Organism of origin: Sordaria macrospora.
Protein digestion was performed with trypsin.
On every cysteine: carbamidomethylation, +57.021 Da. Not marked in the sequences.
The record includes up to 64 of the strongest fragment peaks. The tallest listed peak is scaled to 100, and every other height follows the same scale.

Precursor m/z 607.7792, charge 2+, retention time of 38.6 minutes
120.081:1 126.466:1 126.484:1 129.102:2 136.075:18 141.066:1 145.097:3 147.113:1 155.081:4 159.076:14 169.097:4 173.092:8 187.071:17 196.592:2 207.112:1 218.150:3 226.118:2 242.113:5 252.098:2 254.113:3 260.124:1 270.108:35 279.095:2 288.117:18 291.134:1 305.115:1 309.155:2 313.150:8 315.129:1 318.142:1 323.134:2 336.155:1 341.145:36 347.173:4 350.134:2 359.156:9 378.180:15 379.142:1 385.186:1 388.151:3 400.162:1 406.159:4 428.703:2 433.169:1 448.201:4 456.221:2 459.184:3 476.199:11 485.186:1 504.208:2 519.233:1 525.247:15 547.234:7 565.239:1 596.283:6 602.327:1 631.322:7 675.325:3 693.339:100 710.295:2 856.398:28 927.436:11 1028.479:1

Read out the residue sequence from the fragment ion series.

The 2+ precursor ion, m/z 607.7792, has neutral mass 1213.544 Da.

y ladder from the C-terminus, baseline water + proton = 19.018:
y1 147.113: +128.095 = K
y2 218.150: +71.037 = A
y3 378.180: +160.030 = C(+57.02)
y4 525.247: +147.067 = F
y5 596.283: +71.036 = A
y6 693.339: +97.056 = P
y7 856.398: +163.059 = Y
y8 927.436: +71.038 = A
y9 1028.479: +101.043 = T
Remaining mass between the last y ion and MH+: 186.07 = a gap that fits W, or A + D, or E + G (order open)

We read the b series from the N-terminus, starting from a proton (1.007):
b 187.071: +186.064 = a gap that fits W, or A + D, or E + G (order open)
b 288.117: +101.046 = T
b 359.156: +71.039 = A

Reading, N- to C-terminus: [186.064]TAYPAFCAK (unresolved stretches are given as masses).

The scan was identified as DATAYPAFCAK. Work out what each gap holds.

The gap of 186.064 is DA, calculated 186.064.
Calculated mass 1213.544 Da; observed 1213.544 Da.

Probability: 0.99
Annotated peaks:
m/z 693.339: y6
m/z 341.145: b4-H2O
m/z 270.108: b3-H2O
m/z 856.398: y7
m/z 136.075: Imm-Y
m/z 288.117: b3
m/z 187.071: b2
m/z 378.180: y3
m/z 525.247: y4
m/z 159.076: a2
m/z 476.199: int. PAFC
m/z 927.436: y8
m/z 359.156: b4
m/z 173.092: int. AT
m/z 547.234: int. PAFCA
m/z 596.283: y5
m/z 347.173: y6^2+
m/z 169.097: int. PA
m/z 155.081: int. AT-H2O
m/z 218.150: y2
m/z 145.097: int. AT-CO
m/z 428.703: y7^2+
m/z 504.208: b5-H2O
m/z 129.102: y1-H2O
m/z 147.113: y1
m/z 1028.479: y9
m/z 336.155: int. TAY
m/z 379.142: int. AFC
m/z 260.124: a3
m/z 120.081: Imm-F
m/z 318.142: int. TAY-H2O